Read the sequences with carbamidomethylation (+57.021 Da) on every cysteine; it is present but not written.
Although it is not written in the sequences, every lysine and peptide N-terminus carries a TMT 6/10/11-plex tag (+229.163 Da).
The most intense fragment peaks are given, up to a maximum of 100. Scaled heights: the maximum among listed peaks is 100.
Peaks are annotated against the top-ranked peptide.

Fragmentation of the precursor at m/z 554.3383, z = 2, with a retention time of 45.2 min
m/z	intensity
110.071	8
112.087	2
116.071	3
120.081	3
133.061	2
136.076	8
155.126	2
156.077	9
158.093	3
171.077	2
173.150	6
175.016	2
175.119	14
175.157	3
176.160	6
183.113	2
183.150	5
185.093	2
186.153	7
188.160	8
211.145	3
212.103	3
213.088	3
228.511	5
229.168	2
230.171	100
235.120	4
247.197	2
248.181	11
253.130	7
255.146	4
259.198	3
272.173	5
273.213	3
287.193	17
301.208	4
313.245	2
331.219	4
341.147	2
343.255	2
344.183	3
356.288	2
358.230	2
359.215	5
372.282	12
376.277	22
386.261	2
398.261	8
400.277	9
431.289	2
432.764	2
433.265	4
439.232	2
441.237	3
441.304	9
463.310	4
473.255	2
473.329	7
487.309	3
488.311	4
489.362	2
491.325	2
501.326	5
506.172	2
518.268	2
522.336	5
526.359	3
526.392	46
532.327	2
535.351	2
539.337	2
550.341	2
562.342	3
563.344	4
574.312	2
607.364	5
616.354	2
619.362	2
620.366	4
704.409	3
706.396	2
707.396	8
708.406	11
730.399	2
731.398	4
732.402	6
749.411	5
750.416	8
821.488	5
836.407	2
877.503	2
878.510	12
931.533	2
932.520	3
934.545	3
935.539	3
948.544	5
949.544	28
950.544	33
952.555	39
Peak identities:
376.28,y_1+ +K
463.31,y_2+ +S
550.34,y_3+ +S
607.36,y_4+ +G
708.41,y_5+ +T
821.49,y_6+ +I
287.19,b_1+ +G
400.28,b_2+ +I
501.33,b_3+ +T
532.33,y_3-H2O+
259.20,a_1+
372.28,a_2+
473.33,a_3+
230.17,intact tag
Proposed peptides:
1. GITGSSK	almost certain
Formula: C42[13C]8H88N10[15N]2O15
Intensity explained: 30%
Bond coverage: 6 of 6
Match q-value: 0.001
Source protein: Chromo domain-containing protein 1 (CHD1, P32657)

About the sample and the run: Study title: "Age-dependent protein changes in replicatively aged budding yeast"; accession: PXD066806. Material from Saccharomyces cerevisiae was analysed. Nuclei isolated with a kit, bead-beaten in urea buffer, reduced, alkylated, methanol/chloroform precipitated, trypsin digested, C18 desalted, TMT labelled and pooled; nano C18 LC, 2 h gradient, Q Exactive HF-X, HCD MS2. The sample: strain: BY4743 (diploid); material: isolated nuclei. Digestion: trypsin.